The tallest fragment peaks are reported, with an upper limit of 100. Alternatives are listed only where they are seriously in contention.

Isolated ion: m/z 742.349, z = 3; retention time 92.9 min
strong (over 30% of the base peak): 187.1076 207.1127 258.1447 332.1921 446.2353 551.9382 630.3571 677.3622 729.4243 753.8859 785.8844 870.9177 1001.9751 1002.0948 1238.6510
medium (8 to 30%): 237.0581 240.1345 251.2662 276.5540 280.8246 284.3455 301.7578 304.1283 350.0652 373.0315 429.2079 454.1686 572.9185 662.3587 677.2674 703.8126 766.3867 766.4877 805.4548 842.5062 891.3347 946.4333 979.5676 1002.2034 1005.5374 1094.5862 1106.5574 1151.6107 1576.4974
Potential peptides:
1. SVFSSM[Oxidation]GM[Oxidation]QSGDHLVAINGQK (0.99)
PTMs: oxidation on M6 and oxidation on M8; Calculated monoisotopic mass: 2224.0253 Da; Matched intensity: 44%; Bond coverage: 12 of 20; Protein match: Zinc metalloprotease (CT0124, Q8KG44); Protein positions: 146-166; Residues the ladder does not order: S1-V2, S4-M6, G7-Q9, A16-I17, G19-K21
Assignments: {"187.1076": "b2", "258.1447": "y2-NH3", "332.1921": "y3", "429.2079": "y4-NH3", "446.2353": "y4", "630.3571": "y6", "729.4243": "y7", "753.8859": "y15-CH4SO++", "785.8844": "y15++", "842.5062": "y8", "946.4333": "y18++", "979.5676": "y9", "1094.5862": "y10", "1151.6107": "y11", "1238.6510": "y12"}

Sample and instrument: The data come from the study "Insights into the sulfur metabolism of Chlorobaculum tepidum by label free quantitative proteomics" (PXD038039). The sample was sourced from Chlorobaculum tepidum TLS. Proteins were proteolysed with trypsin. Frag. method: HCD.